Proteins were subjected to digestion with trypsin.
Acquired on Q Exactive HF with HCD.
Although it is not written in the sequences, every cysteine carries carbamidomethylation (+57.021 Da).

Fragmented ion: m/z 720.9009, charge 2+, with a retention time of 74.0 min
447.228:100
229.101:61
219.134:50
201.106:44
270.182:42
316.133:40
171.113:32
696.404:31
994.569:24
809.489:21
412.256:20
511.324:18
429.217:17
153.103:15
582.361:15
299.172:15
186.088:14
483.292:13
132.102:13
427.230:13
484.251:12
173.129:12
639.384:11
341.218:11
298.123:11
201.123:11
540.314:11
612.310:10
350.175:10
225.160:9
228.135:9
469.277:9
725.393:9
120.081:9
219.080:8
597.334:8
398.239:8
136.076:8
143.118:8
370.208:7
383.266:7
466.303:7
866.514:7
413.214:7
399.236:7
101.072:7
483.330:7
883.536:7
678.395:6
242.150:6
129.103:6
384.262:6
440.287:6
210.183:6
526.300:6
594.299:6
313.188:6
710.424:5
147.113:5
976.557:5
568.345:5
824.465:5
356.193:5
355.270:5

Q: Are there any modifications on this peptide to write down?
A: None to report.

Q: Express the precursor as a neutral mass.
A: The neutral mass is 1439.787 Da, from (m/z − 1.00728) × 2.

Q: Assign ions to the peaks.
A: [(447.23, "y(4)"), (229.10, "internal PM"), (219.13, "y(2)"), (201.11, "internal PM-28"), (270.18, "b(3)"), (316.13, "internal PMS"), (171.11, "b(2)"), (696.40, "b(9)"), (994.57, "b(12)"), (809.49, "b(10)"), (511.32, "b(6)"), (429.22, "y(4)-18"), (153.10, "b(2)-18"), (582.36, "b(7)"), (299.17, "internal IGQ"), (186.09, "internal GQ"), (132.10, "y(1)"), (639.38, "b(8)"), (341.22, "internal AVLG"), (298.12, "internal PMS-18"), (201.12, "y(2)-18"), (350.18, "y(3)"), (228.14, "internal GGI"), (219.08, "internal MS"), (143.12, "a(2)"), (383.27, "b(4)"), (866.51, "b(11)"), (101.07, "Imm-Q"), (483.33, "a(6)"), (678.40, "b(9)-18"), (242.15, "internal LGA"), (440.29, "b(5)"), (313.19, "internal LGAA"), (976.56, "b(12)-18"), (356.19, "internal GIGQ"), (355.27, "a(4)")]

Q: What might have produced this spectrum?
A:
  VAVLGAAGGIGQPMSL (very high)

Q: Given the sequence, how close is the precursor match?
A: The calculated m/z is 720.8976, so the error is +4.6 ppm.